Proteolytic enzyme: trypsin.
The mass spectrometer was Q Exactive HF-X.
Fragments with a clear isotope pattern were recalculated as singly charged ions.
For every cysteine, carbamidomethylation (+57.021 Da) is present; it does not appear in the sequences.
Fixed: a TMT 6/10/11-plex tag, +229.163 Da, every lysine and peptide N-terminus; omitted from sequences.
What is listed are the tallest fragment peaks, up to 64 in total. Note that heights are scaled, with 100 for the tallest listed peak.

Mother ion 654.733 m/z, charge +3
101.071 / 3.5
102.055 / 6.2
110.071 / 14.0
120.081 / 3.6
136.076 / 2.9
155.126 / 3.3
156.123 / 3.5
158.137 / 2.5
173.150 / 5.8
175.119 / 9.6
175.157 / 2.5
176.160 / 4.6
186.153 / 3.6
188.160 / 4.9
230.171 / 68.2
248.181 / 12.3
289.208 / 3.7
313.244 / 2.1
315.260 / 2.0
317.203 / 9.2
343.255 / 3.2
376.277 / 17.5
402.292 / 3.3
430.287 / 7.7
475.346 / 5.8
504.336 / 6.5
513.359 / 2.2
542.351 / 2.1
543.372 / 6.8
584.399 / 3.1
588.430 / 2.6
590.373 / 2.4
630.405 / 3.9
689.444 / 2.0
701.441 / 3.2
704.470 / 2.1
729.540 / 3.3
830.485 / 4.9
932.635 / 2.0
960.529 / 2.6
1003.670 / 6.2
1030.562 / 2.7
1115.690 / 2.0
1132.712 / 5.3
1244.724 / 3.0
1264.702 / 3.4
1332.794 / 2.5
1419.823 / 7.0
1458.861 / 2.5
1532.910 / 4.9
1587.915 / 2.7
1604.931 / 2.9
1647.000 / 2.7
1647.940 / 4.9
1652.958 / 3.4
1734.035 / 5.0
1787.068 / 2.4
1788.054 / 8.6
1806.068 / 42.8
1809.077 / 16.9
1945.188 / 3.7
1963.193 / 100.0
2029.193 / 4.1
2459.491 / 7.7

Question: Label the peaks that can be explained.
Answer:
ion	m/z
y1 +K	376.277
y2 +Q	504.336
y4 +AK	932.635
y5 +A	1003.670
y6 +E	1132.712
y8 +AE	1332.794
y9 +S	1419.823
y10 +L	1532.910
b1 +S	317.203
b2 +L	430.287
b3 +L	543.372
b4 +S	630.405
b5 +A	701.441
b6 +E	830.485
b8 +EA	1030.562
b10 +AK	1458.861
y6-NH3	1115.690
y7-NH3	1244.724
a1	289.208
a2	402.292
Imm-Q	101.071
Imm-E	102.055
cleaved tag	230.171

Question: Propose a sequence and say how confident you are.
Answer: SLLSAEEAAKQK (near certain, 99%)